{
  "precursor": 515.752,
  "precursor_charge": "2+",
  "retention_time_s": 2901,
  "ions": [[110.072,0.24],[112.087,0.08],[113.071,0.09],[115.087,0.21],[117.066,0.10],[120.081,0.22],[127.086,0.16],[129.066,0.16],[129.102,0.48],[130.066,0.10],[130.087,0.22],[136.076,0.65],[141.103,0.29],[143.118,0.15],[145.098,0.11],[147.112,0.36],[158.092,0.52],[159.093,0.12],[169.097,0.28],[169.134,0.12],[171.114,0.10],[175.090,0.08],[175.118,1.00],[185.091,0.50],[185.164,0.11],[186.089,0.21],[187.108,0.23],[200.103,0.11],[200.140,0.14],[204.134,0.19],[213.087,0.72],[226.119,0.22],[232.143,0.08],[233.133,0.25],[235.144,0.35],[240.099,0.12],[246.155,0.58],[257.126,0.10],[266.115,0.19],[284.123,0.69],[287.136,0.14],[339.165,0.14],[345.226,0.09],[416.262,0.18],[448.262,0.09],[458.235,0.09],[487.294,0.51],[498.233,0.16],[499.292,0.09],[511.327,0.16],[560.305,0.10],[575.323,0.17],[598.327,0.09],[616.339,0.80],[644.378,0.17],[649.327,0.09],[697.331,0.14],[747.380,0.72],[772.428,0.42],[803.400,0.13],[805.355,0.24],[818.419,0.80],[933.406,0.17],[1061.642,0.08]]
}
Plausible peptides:
1) DPAMEAALGR	0.99
Modifications: none
Elemental formula: C42H71N13O15S
Share of listed intensity explained: 48%
Protein match: biotin--[biotin carboxyl-carrier protein] ligase (birA, Q1LSB7)
Taxon: Cupriavidus metallidurans
Observed mass: 1029.489 Da
Order not shown by the fragments: none
Peak labels: 112.087 Imm-R-NH3, 141.103 PA-CO internal, 143.118 LG-CO internal, 158.092 y1-NH3, 169.097 PA internal, 171.114 LG internal, 175.118 y1, 185.091 a2, 213.087 b2, 232.143 y2, 266.115 b3-H2O, 284.123 b3, 345.226 y3, 416.262 y4, 458.235 y9++, 487.294 y5, 598.327 y6-H2O, 616.339 y6, 747.380 y7, 818.419 y8

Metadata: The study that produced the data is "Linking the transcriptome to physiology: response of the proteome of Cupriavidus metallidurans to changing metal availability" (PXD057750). The sample analysed here came from Cupriavidus metallidurans CH34. Recorded for this sample: medium: Tris-buffered mineral salt medium with sodium gluconate. The protease used was trypsin. Recorded with HCD fragmentation (instrument: Orbitrap Exploris 480).